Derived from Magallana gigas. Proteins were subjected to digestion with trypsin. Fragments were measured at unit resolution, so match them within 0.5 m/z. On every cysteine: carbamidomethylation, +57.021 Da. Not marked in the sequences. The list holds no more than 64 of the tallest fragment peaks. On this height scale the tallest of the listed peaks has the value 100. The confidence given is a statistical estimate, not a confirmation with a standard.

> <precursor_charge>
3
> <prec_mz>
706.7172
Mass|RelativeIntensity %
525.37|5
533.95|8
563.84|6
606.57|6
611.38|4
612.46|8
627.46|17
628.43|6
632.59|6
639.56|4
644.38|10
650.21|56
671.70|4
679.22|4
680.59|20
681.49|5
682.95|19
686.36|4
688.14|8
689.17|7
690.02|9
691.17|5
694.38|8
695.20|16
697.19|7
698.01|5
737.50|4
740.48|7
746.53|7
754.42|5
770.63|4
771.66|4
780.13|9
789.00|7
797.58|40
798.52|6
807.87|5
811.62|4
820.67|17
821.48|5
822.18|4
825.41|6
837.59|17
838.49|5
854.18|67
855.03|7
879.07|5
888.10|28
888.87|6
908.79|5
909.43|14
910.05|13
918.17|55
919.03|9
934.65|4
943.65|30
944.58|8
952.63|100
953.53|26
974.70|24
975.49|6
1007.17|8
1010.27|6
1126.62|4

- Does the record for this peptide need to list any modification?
  No modification to report.

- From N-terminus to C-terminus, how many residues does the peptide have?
  Its length is 19 residues.

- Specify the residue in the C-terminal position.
  Arginine [R].

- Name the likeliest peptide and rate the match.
  VAIQLNDTHPSMAIPELLR (0.99)

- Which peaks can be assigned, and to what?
  854.18 y15++ | 650.21 y17+++ | 918.17 y16++ | 797.58 y14++ | 974.70 y17++ | 682.95 y12++ | 627.46 y5 | 837.59 b8-H2O | 690.02 b13++ | 628.43 y5 iso1 | 525.37 b5 | 754.42 b7 | 811.62 y7 | 1126.62 y10

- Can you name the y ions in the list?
  y5, y7, y10, y12, y14, y15, y16 and y17.